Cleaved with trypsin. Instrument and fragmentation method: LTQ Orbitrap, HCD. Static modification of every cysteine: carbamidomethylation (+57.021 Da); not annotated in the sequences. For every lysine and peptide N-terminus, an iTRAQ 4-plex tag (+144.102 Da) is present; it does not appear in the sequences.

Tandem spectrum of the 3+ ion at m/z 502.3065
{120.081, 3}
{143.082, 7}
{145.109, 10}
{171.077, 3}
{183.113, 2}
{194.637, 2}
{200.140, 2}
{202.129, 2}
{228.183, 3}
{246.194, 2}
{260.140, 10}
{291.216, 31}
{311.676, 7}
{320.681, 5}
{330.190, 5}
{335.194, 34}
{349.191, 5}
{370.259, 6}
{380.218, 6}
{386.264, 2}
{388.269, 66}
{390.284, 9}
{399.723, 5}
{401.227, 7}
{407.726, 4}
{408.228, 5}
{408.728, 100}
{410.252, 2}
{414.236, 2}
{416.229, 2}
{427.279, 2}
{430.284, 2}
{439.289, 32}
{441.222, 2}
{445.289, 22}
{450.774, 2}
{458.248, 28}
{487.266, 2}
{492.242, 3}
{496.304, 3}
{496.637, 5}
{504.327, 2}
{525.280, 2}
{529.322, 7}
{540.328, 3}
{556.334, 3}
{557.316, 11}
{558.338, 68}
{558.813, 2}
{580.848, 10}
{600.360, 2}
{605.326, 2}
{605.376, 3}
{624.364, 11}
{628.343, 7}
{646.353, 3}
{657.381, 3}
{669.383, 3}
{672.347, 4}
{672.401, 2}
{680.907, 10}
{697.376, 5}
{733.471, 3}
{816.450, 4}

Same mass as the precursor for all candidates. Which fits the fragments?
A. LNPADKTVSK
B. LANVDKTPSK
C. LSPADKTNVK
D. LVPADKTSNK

C fits best. Number of matched b and y ions: 3 for A, 3 for B, 9 for C and 2 for D.

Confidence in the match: 0.99
Peak identities: cleaved tag 145.109 | y1 291.216 | y2 390.284 | y5-H2O++ 430.284 | y5++ 439.289 | b6++ 450.774 | parent-H2O+++ 496.304 | parent-NH3+++ 496.637 | y3 504.327 | y8++ 580.848 | y4 605.376 | y9++ 624.364 | b5 628.343